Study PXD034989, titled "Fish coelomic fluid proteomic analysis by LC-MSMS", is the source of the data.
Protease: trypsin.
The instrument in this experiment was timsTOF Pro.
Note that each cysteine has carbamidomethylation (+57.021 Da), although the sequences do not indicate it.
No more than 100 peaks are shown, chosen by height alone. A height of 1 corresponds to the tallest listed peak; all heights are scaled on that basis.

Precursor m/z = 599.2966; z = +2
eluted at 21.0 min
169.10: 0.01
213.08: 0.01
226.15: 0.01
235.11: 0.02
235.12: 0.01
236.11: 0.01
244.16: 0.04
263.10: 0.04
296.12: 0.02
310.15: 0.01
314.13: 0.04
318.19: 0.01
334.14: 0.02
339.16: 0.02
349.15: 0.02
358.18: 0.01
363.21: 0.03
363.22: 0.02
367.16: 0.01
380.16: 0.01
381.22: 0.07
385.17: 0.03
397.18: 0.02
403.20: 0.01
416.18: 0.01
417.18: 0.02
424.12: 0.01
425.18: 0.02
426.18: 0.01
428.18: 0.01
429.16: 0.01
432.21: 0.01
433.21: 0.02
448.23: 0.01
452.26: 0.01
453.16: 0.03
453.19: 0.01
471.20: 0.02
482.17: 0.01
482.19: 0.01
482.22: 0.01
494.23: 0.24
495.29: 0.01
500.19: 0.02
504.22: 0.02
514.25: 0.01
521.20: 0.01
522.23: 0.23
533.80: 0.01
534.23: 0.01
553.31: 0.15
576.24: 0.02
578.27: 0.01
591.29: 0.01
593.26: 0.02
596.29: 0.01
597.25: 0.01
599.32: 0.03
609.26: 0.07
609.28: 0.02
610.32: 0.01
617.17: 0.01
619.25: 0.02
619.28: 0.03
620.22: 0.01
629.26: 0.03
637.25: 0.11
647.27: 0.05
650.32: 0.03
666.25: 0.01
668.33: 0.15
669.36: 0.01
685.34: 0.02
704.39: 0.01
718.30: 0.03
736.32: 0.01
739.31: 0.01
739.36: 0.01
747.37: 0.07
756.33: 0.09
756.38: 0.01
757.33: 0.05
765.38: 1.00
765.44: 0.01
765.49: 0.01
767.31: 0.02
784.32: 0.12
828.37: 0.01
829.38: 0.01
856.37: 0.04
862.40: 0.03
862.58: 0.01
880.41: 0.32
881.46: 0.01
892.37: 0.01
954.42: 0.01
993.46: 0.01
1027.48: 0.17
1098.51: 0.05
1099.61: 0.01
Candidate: VAFDPDTAHPK (firm)
Chemical formula: C54H80N14O17; Theoretical neutral mass: 1196.5826 Da; Intensity explained: 62%; Bonds covered: 9 of 10; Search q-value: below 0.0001; Residues whose order the peaks leave open: P10-K11
Peak identities: 765.38 y7, 880.41 y8, 522.23 internal PDTAH, 1027.48 y9, 668.33 y6, 553.31 y5, 747.37 y7-H2O, 381.22 y3, 1098.51 y10, 263.10 internal FD, 314.13 internal PDT, 244.16 y2, 385.17 internal PDTA, 619.28 internal PDTAHP, 363.21 y3-H2O, 650.32 y6-H2O, 862.40 y8-H2O, 334.14 internal AFD, 235.11 internal FD-CO, 425.18 internal DTAH, 296.12 internal PDT-H2O, 433.21 b4, 226.15 y2-H2O, 235.12 internal HP, 310.15 internal TAH, 426.18 internal DTAH isotope, 452.26 y4, 429.16 internal DPDT, 954.42 b9